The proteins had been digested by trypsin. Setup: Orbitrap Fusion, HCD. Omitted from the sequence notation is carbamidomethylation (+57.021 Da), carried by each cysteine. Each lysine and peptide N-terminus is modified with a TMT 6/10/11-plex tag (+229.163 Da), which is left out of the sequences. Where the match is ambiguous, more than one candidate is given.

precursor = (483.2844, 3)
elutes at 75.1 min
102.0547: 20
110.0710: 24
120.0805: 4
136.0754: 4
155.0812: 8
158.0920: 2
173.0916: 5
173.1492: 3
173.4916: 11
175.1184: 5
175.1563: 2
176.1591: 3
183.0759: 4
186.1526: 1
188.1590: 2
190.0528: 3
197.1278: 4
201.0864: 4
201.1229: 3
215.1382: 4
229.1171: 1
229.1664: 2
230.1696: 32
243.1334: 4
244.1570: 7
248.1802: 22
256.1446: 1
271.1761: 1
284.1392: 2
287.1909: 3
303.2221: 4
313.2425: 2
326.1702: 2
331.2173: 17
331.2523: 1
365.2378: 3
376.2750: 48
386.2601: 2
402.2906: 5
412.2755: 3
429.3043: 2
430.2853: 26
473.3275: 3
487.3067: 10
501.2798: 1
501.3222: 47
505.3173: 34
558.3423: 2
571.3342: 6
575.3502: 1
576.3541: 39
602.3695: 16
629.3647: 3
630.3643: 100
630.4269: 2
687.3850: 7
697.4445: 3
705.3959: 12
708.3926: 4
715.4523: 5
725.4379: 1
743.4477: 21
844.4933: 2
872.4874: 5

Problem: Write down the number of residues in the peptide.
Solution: 9 residues.

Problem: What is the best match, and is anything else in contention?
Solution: TVAELEAEK
Conf.: confident, 99%

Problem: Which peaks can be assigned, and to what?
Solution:
ion	m/z
immonium E	102.0547
int. AE-CO	173.0916
int. AE-H2O	183.0759
int. AE	201.0864
int. EL-CO	215.1382
intact tag	230.1696
int. EL	243.1334
y2-H2O(2+)	244.1570
a1	303.2221
b1	331.2173
y1	376.2750
a2	402.2906
b2-H2O	412.2755
b2	430.2853
a3	473.3275
y2-H2O	487.3067
b3	501.3222
y2	505.3173
y3-H2O	558.3423
y3	576.3541
a4	602.3695
b4	630.3643
y4-H2O	687.3850
y4	705.3959
a5	715.4523
b5-H2O	725.4379
b5	743.4477
a6	844.4933
b6	872.4874

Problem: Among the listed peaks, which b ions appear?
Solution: b1, b2, b3, b4, b5 and b6.

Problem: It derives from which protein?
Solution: NAD(P) transhydrogenase, mitochondrial (NNT, A0A8D0XT88), residues 481 to 489; number of other genes with the same peptide: 3.

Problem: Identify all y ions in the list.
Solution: y1, y2, y3 and y4.